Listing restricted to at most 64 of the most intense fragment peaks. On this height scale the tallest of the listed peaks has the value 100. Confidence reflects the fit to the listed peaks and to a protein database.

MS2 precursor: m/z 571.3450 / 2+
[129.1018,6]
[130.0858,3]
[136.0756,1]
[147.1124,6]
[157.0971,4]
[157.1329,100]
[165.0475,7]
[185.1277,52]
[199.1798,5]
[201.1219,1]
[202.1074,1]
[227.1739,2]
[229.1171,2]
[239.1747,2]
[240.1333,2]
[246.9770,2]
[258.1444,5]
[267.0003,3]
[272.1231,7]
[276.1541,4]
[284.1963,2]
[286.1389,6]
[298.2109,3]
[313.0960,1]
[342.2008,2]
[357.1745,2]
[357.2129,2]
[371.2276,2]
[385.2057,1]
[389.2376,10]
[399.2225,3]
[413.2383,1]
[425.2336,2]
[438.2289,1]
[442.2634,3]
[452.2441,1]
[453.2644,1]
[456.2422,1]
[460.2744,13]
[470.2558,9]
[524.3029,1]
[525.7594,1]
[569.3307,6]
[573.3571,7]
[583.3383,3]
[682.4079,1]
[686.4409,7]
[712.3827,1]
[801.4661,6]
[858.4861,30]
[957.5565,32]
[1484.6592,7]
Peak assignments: 147.11 = y1, 460.27 = y4, 573.36 = y5, 686.44 = y6, 229.12 = b2, 456.24 = b4, 569.33 = b5, 682.41 = b6, 129.10 = y1-H2O, 130.09 = y1-NH3, 442.26 = y4-H2O, 438.23 = b4-H2O, 201.12 = a2
Assignment: IDNLLIEALK
Match probability: 85%
Modifications: none
Theoretical neutral mass: 1140.6754 Da
Precursor mass error: +0.0 ppm
Matched intensity: 15%
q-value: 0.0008
From protein: NAD(+) diphosphatase (DASC09_059090, A0AAV5QWM9)
Protein positions: 451-460
Measured neutral mass: 1140.675 Da

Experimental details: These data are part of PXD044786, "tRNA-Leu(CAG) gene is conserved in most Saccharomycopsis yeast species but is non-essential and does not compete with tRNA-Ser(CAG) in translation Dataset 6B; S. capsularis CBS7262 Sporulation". Sample origin: Saccharomycopsis capsularis. Sample conditions: strain: CBS7262; material: cells; treatment: sporulation conditions; medium: YM agar; time: 24 days at 25°C. The peptides result from digestion with trypsin. Analysis was carried out on Q Exactive. Charge deconvolution was applied to those fragments whose charge was readable.